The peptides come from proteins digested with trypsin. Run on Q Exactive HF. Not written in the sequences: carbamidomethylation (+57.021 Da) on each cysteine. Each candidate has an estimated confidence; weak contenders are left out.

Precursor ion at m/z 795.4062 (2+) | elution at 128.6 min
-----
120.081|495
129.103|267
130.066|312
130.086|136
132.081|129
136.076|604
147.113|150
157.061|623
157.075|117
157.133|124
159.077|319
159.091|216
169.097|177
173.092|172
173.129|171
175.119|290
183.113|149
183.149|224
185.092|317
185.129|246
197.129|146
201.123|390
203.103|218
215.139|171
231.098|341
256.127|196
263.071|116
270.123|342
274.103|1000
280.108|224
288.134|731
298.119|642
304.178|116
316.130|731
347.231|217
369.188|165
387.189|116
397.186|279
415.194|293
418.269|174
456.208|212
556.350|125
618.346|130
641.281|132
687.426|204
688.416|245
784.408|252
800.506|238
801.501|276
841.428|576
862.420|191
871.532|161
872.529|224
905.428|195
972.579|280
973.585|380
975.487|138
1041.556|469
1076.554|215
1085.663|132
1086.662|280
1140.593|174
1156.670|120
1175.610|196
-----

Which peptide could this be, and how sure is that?
EWVVTLEDEAATVK
Confidence: 99%

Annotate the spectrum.
- 147.113: y1
- 347.231: y3
- 418.269: y4
- 618.346: y6
- 862.420: y8
- 975.487: y9
- 1076.554: y10
- 1175.610: y11
- 316.130: b2
- 415.194: b3
- 129.103: y1-H2O
- 130.086: y1-NH3
- 298.119: b2-H2O
- 397.186: b3-H2O
- 288.134: a2
- 159.091: imm W

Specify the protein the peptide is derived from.
tRNA threonylcarbamoyladenosine biosynthesis protein TsaE (PMI3361, B4F201, Proteus mirabilis), residues 3 to 16.

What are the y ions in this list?
y1, y3, y4, y6, y8, y9, y10 and y11.

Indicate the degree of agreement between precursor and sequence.
The calculated m/z comes out at 795.4065, for an error of -0.4 ppm.

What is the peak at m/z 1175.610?
Identity of m/z 1175.610: y11 - the last 11 residues (VTLEDEAATVK), charge 1+.